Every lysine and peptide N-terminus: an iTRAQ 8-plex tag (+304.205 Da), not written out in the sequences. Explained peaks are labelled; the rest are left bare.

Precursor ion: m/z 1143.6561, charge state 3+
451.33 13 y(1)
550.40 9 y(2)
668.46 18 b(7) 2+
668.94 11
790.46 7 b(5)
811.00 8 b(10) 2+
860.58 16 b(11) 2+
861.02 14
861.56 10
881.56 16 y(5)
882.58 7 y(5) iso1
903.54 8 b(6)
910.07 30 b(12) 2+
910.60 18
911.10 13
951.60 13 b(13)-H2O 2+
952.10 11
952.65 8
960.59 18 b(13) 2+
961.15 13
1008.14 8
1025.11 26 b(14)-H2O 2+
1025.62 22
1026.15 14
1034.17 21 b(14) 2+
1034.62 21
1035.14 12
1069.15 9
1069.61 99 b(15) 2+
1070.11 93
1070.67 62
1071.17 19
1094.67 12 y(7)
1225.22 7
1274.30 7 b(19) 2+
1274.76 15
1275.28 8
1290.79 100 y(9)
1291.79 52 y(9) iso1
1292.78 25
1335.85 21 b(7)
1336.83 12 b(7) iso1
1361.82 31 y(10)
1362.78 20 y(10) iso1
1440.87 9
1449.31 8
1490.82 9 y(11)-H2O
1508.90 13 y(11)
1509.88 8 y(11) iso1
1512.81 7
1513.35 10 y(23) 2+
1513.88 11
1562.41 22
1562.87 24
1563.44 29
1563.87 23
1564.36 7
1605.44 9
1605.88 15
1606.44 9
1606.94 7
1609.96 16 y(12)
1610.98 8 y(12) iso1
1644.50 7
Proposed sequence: VETGVLKPGMVVTFAPVNVTTEVK isolated at M+1, 30%; alternatively VETGVLKPGMVVTFAPVN(deam)VTTEVK, 15%; alternatively something else, 55%
Deamidation and a 13C precursor both add about 1 Da.

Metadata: Sample species: Rattus norvegicus. Affinity purification of Flag-tagged MEF2A from primary neonatal rat cardiomyocytes was used to define the MEF2A interactome. Experimental condition: strain: Sprague Dawley; material: primary neonatal cardiomyocytes; treatment: anti-Flag immunoprecipitation; medium: DMEM/F12 with 10% fetal bovine serum; mixed conditions: 3 Flag-MEF2A transfected and 3 non-transfected control IPs. For digestion, trypsin was used. The instrument in this experiment was Orbitrap Fusion; ions were fragmented by CID. The fragment scans are low resolution (about ±0.5 m/z).